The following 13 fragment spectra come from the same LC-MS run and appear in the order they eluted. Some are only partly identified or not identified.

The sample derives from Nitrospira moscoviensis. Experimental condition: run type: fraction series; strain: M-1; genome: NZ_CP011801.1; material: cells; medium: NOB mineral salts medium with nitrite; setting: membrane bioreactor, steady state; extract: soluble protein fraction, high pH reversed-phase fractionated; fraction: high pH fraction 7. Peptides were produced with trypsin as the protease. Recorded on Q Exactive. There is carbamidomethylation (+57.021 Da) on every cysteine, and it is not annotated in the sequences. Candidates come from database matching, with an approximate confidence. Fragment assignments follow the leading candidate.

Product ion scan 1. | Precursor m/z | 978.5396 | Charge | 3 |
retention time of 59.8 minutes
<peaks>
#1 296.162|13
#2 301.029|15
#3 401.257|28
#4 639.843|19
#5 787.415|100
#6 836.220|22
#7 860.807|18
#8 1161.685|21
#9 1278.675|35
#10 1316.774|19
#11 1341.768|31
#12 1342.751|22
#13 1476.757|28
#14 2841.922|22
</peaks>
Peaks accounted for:
y(10): 1278.675
y(10)++: 639.843
y(12) +PT: 1476.757
y(13)++ +P: 787.415
b(7)++: 401.257
b(11): 1161.685
b(13)-H2O: 1341.768
b(13)-NH3: 1342.751
Top candidate: VVLRPHVVFGGPTPPTPEQLKELHER at M+1 (toss-up)
Precursor neutral mass: 2932.597 Da (M+1 peak)

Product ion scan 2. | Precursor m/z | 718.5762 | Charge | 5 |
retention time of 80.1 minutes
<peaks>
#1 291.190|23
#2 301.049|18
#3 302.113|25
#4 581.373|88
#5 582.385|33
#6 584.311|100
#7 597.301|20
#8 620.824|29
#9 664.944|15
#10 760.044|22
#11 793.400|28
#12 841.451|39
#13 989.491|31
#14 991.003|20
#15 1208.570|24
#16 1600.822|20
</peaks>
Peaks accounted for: none
Top candidate: unassigned
Precursor neutral mass: 3587.845 Da

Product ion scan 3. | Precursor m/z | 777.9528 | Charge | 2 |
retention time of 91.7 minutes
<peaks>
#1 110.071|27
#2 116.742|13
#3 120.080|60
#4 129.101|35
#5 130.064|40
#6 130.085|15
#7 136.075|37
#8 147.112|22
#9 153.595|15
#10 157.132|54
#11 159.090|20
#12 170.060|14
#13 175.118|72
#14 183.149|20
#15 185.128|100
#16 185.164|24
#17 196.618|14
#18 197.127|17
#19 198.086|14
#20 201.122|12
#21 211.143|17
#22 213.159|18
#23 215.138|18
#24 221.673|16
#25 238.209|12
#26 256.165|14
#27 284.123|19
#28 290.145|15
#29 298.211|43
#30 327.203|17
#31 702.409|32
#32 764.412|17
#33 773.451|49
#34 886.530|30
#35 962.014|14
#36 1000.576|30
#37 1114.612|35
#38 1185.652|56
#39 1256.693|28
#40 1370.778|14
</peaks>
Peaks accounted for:
y(1) +R: 175.118
y(2) +D: 290.145
y(6): 702.409
y(7) +A: 773.451
y(8) +L: 886.530
y(9) +N: 1000.576
y(10) +N: 1114.612
y(11) +A: 1185.652
y(12) +A: 1256.693
b(2) +AL: 185.128
b(3) +L: 298.211
a(2): 157.132
int LV-CO: 185.164
int SL: 201.122
int LV: 213.159
int LAA: 256.165
Top candidate: ALLAANNLASLLVDR at M+1 (near certain)
Precursor neutral mass: 1553.891 Da (M+1 peak) | Residues the ladder does not order: A1-L2, S10-V13

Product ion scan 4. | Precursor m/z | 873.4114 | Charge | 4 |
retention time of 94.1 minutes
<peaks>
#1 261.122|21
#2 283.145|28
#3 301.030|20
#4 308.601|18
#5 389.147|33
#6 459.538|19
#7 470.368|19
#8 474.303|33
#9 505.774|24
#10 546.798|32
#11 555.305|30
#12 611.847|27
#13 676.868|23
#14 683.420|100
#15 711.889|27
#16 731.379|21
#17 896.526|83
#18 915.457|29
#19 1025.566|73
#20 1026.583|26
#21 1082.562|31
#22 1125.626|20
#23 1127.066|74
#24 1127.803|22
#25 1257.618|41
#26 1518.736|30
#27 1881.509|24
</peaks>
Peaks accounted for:
y(4): 474.303
y(10): 1082.562
y(13)++ +HLE: 731.379
y(14) +G: 1518.736
y(22)++: 1127.066
a(2): 283.145
int CLD: 389.147
Top candidate: FYCLDMFPYPSGSGLHVGHLEGYTATDIVSR at M+1 (toss-up)
Precursor neutral mass: 3489.616 Da (M+1 peak)

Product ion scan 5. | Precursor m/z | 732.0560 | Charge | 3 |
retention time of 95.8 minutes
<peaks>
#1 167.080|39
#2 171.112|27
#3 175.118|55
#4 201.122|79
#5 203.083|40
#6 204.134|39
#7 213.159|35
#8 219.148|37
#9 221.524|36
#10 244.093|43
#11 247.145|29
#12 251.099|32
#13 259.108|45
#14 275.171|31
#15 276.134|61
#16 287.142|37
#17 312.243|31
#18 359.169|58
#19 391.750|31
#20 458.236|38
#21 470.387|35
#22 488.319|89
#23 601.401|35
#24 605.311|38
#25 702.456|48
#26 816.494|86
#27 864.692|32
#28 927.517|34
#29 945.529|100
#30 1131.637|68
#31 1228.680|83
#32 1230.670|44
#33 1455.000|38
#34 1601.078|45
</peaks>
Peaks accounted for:
y(1) +R: 175.118
y(4) +SIL: 488.319
y(5) +I: 601.401
y(6) +T: 702.456
y(7) +N: 816.494
y(8) +E: 945.529
y(10) +SV: 1131.637
y(11) +P: 1228.680
b(2) +FQ: 276.134
y(8)-H2O: 927.517
b(2)-NH3: 259.108
b(3)-H2O: 359.169
b(4)-H2O: 458.236
b(5)-H2O: 605.311
int TV: 201.122
int VF-CO: 219.148
int DQ: 244.093
int VF: 247.145
Top candidate: FQTVFVDQPSVENTISILR at M+1 (near certain)
Precursor neutral mass: 2193.146 Da (M+1 peak) | Residues the ladder does not order: F1-Q2, T3-Q8, S10-V11, S16-L18

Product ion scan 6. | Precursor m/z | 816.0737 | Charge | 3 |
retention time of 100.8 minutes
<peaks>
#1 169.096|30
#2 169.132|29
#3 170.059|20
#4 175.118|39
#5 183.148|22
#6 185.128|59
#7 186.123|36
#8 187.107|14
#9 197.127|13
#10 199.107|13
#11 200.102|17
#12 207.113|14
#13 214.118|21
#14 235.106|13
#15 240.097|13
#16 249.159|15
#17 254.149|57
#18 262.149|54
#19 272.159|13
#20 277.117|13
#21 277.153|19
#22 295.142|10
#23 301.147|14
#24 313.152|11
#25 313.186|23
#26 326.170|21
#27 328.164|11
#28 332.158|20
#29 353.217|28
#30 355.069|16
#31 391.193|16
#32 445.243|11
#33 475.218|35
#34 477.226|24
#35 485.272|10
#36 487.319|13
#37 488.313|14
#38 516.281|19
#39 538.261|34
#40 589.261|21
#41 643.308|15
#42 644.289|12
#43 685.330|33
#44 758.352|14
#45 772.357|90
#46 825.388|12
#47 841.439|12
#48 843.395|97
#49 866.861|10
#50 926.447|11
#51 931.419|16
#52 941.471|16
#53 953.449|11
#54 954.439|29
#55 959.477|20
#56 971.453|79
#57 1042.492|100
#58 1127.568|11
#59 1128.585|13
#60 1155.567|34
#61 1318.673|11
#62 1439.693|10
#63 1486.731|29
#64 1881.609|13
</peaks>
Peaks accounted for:
y(1) +R: 175.118
y(2) +S: 262.149
y(3) +E: 391.193
y(4) +F: 538.261
y(5) +F: 685.330
y(6) +S: 772.357
y(7) +A: 843.395
y(8) +Q: 971.453
y(9) +A: 1042.492
y(10) +L: 1155.567
y(13) +PAY: 1486.731
b(2) +AI: 185.128
b(3) +S: 272.159
b(5) +VN: 485.272
b(9): 959.477
b(11) +PA: 1127.568
y(7)-H2O: 825.388
y(8)-H2O: 953.449
y(8)-NH3: 954.439
y(8)-H2O++: 477.226
b(3)-H2O: 254.149
b(4)-H2O: 353.217
b(9)-H2O: 941.471
int PA: 169.096
int VN-CO: 186.123
int SV: 187.107
int PT: 199.107
int AQ: 200.102
int AY-CO: 207.113
int VN: 214.118
int AY: 235.106
int YL-CO: 249.159
int FE: 277.117
int YL: 277.153
int FF: 295.142
int SVN: 301.147
int NPT: 313.152
int LAQ: 313.186
int PAY: 332.158
int PAYL: 445.243
int PTFE: 475.218
int PAYLA: 516.281
int PTFEPA: 643.308
Top candidate: AISVNPTFEPAYLAQASFFESR at M+1 (near certain)
Precursor neutral mass: 2445.199 Da (M+1 peak) | Residues the ladder does not order: A1-I2, V4-N5, P6-E9, P10-A11

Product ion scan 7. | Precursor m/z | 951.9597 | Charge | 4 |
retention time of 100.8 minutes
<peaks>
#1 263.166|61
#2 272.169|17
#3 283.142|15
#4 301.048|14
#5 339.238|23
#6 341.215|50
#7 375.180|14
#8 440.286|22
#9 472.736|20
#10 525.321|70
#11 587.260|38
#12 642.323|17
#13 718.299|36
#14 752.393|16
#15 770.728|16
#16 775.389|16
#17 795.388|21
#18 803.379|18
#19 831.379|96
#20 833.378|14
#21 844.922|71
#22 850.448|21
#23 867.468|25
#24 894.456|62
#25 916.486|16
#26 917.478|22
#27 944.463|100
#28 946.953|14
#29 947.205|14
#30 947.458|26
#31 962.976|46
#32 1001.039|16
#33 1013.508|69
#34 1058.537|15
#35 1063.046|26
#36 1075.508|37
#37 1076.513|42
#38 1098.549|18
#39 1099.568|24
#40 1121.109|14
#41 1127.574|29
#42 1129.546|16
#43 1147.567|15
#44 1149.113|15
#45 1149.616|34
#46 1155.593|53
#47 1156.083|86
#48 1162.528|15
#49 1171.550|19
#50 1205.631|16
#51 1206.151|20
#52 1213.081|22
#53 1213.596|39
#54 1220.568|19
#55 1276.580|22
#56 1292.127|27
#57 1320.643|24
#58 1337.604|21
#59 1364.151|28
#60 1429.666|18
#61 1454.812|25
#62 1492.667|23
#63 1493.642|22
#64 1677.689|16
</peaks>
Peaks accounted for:
y(2) +PR: 272.169
y(4) +PR: 525.321
y(4)++: 263.166
y(8): 867.468
y(14)++: 795.388
y(15)++ +V: 844.922
y(16)++ +V: 894.456
y(17)++ +H: 962.976
y(17)+++: 642.323
y(18)++ +T: 1013.508
y(19)++ +V: 1063.046
y(20)++ +A: 1098.549
y(22)++ +GG: 1155.593
y(22)+++: 770.728
y(23)++ +D: 1213.081
y(25)++ +GT: 1292.127
y(26)++ +G: 1320.643
y(27)++ +S: 1364.151
y(28)++ +M: 1429.666
b(3) +SMR: 375.180
b(5) +PD: 587.260
b(6) +M: 718.299
b(7) +I: 831.379
b(8) +L: 944.463
b(8)++: 472.736
b(9) +M: 1075.508
b(10) +S: 1162.528
b(12) +GG: 1276.580
b(14) +TD: 1492.667
b(23)++: 1171.550
y(8)-NH3: 850.448
prec-NH3++++: 946.953
prec-NH3++++ isotope: 947.205
prec-NH3++++ 2nd isotope: 947.458
b(9) isotope: 1076.513
Top candidate: SMRPDMILMSGGTDGGAVTHVVEMAEYVAAAEPRPR at M+3 (near certain)
Precursor neutral mass: 3803.810 Da (M+3 peak) | Residues the ladder does not order: S1-R3, P4-D5, M24-V28, A29-E32, P33-R34, P35-R36

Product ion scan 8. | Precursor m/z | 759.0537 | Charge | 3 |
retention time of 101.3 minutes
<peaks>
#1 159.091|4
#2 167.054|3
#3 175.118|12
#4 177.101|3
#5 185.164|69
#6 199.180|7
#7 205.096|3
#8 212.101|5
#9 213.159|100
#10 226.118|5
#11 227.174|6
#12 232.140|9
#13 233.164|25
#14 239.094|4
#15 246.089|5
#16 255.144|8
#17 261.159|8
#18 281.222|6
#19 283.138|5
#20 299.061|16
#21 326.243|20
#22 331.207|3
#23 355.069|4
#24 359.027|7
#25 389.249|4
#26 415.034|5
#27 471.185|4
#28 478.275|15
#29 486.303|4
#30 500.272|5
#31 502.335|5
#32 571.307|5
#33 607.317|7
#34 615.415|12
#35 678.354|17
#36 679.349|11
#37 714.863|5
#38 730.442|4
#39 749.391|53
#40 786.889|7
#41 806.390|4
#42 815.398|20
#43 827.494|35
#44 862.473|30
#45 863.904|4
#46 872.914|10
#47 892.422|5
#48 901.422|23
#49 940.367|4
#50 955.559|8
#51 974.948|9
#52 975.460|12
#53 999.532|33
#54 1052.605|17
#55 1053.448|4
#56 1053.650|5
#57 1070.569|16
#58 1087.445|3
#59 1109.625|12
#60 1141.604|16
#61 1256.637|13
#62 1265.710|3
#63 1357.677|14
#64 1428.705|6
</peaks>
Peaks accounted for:
y(1) +R: 175.118
y(2) +G: 232.140
y(3) +V: 331.207
y(4) +F: 478.275
y(5) +E: 607.317
y(6) +A: 678.354
y(7) +A: 749.391
y(8) +I: 862.473
y(9) +H: 999.532
y(9)++: 500.272
y(10) +A: 1070.569
y(11) +A: 1141.604
y(11)++: 571.307
y(12) +D: 1256.637
y(13) +T: 1357.677
y(13)++: 679.349
y(14) +A: 1428.705
y(14)++: 714.863
y(16)++ +GS: 786.889
y(17)++ +G: 815.398
y(18)++ +N[Deamidated]: 872.914
y(19)++ +G: 901.422
y(20)++ +F: 974.948
b(2) +VL: 213.159
b(3) +L: 326.243
y(17)-H2O++: 806.390
y(18)-H2O++: 863.904
y(19)-H2O++: 892.422
a(2): 185.164
int FG-CO: 177.101
int LL-CO: 199.180
int FG: 205.096
int LL: 227.174
int LF-CO: 233.164
int LF: 261.159
Top candidate: VLLFGN[Deamidated]GGSATDAAHIAAEFVGR at M+1 (very likely)
Precursor neutral mass: 2274.139 Da (M+1 peak) | Residues the ladder does not order: V1-L2, G8-S9

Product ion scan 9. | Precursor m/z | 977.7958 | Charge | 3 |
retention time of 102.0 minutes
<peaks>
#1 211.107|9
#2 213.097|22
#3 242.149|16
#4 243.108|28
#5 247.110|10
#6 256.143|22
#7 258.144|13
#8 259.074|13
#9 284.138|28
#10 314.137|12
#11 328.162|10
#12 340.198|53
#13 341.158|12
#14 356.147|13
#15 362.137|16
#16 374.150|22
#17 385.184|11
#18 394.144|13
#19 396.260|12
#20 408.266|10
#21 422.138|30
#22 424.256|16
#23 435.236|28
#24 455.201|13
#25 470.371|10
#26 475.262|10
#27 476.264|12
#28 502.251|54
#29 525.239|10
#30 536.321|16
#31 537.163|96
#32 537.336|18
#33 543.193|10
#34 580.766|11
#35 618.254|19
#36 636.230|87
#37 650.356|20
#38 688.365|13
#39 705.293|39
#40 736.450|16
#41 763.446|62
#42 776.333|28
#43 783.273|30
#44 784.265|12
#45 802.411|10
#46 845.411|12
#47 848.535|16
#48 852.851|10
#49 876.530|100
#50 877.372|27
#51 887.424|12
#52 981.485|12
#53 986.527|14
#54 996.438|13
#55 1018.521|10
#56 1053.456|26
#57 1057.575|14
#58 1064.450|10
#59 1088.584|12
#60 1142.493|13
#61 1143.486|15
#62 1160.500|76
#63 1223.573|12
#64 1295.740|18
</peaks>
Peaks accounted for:
y(4): 475.262
y(9): 996.438
y(10) +G: 1053.456
y(12) +GL: 1223.573
b(2) +NQ: 243.108
b(3) +M: 374.150
Top candidate: NQMLPTLSFQGTM[Oxidation]GLAGLGGDYADSVNR at M+2 (toss-up)
Precursor neutral mass: 2930.366 Da (M+2 peak)

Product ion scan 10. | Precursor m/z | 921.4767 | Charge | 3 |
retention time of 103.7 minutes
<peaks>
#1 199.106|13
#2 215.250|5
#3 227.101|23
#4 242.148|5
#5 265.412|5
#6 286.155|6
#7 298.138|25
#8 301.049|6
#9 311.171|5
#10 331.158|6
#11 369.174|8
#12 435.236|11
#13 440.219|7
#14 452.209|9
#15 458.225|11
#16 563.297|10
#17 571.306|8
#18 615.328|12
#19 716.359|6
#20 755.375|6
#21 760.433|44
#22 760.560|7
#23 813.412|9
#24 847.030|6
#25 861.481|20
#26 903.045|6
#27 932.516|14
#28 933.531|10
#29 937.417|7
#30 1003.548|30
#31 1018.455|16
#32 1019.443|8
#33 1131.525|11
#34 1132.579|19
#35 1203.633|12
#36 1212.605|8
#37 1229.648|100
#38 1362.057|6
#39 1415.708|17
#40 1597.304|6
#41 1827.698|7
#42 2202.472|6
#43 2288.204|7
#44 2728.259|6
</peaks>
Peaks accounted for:
y(6): 760.433
y(7) +T: 861.481
y(8) +A: 932.516
y(9) +A: 1003.548
y(10) +E: 1132.579
y(11) +P: 1229.648
y(11)++: 615.328
y(12)++ +W[Oxidation]: 716.359
b(4): 458.225
b(5) +L: 571.306
b(10): 1018.455
b(11) +L: 1131.525
y(2)-H2O: 286.155
b(4)-H2O: 440.219
b(12)-H2O: 1212.605
int TP: 199.106
int PE: 227.101
int QL: 242.148
int PEA: 298.138
int PEAA: 369.174
Top candidate: LTDQLGSGMDLVVW[Oxidation]PEAATPFVLER at M+2 (likely); else LTDQLGSGM[Oxidation]DLVVWPEAATPFVLER at M+2 (long shot)
The fragments leave the site open.
Precursor neutral mass: 2761.408 Da (M+2 peak)

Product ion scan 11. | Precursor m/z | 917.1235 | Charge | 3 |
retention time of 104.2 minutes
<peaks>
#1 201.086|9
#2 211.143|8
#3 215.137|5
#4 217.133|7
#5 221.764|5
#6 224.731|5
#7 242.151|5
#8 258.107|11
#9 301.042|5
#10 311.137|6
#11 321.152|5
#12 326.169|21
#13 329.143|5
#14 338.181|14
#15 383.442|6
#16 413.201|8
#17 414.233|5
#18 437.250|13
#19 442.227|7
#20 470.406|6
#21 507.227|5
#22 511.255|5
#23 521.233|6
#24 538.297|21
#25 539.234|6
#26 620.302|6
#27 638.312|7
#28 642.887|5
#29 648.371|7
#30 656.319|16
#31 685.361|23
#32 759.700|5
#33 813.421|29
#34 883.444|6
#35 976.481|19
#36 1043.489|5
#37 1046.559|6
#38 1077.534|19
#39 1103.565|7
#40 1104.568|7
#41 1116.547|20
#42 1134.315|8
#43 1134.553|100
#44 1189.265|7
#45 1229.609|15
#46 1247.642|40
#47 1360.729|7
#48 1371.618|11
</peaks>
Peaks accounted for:
y(2) +YR: 338.181
y(3) +V: 437.250
y(4) +T: 538.297
y(5) +F: 685.361
y(6) +Q: 813.421
y(7) +Y: 976.481
y(8) +T: 1077.534
y(9) +G: 1134.553
y(10) +L: 1247.642
y(11) +I: 1360.729
b(4): 329.143
b(5) +I: 442.227
b(7) +DV: 656.319
y(2)-NH3: 321.152
y(9)-H2O: 1116.547
y(10)-H2O: 1229.609
b(4)-H2O: 311.137
b(7)-H2O: 638.312
a(5): 414.233
int AE: 201.086
int PI: 211.143
int GAI: 242.151
int AEG: 258.107
int PID: 326.169
int SPID: 413.201
int FTVY: 511.255
Top candidate: GSSPIDVGQAM[Oxidation]AEGAILGTYQFTVYR at M+2 (very likely)
Precursor neutral mass: 2748.349 Da (M+2 peak) | Residues the ladder does not order: G1-P4, D6-V7, G8-A15, Y25-R26

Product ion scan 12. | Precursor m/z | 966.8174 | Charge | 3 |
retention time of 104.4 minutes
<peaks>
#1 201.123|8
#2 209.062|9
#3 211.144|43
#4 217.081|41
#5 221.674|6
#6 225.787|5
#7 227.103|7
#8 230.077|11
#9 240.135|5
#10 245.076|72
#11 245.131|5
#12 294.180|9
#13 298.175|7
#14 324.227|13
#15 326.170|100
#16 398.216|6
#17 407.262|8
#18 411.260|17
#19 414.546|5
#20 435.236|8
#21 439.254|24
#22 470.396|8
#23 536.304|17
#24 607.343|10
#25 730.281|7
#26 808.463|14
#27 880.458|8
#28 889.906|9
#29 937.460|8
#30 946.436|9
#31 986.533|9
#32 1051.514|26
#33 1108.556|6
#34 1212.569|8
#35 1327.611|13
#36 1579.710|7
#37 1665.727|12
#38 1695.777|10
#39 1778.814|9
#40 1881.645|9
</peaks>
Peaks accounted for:
y(2) +FK: 294.180
y(3) +L: 407.262
y(4) +E: 536.304
y(5) +A: 607.343
y(7) +SW: 880.458
y(10) +TCA: 1212.569
y(11) +D: 1327.611
y(14) +SNH: 1665.727
y(15) +I: 1778.814
y(15)++: 889.906
y(16)++ +I: 946.436
y(18)++ +PL: 1051.514
b(2) +DE: 245.076
a(2): 217.081
int IS: 201.123
int LP: 211.144
int LPI: 324.227
int PID: 326.170
int LPID: 439.254
Top candidate: DELPIDIPLIISNHDTCASWAELFK at M+1 (near certain)
Precursor neutral mass: 2897.430 Da (M+1 peak) | Residues the ladder does not order: D1-E2, L3-I7, P8-L9, S12-H14, T16-A18, S19-W20, F24-K25

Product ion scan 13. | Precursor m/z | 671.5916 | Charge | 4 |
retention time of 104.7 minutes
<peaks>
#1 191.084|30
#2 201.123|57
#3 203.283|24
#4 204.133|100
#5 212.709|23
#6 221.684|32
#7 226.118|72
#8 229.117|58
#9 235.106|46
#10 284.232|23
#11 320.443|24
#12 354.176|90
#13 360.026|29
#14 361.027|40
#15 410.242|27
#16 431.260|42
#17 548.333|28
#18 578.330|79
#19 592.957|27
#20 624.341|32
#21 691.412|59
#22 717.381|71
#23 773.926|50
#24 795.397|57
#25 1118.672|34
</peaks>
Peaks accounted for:
y(2) +GK: 204.133
y(5) +GGI: 431.260
y(6) +F: 578.330
y(7) +I: 691.412
y(11): 1118.672
y(12)++ +E: 624.341
y(14)++ +AD: 717.381
y(15)++ +L: 773.926
b(2) +LD: 229.117
a(2): 201.123
int PQ: 226.118
int FS: 235.106
int PQQ: 354.176
Top candidate: LDFSSMTPQQLADEGEKIIFGGIGK at M+2 (very likely)
Precursor neutral mass: 2682.337 Da (M+2 peak) | Residues the ladder does not order: L1-D2, F3-Q10, A12-D13, G15-I18, G21-I23, G24-K25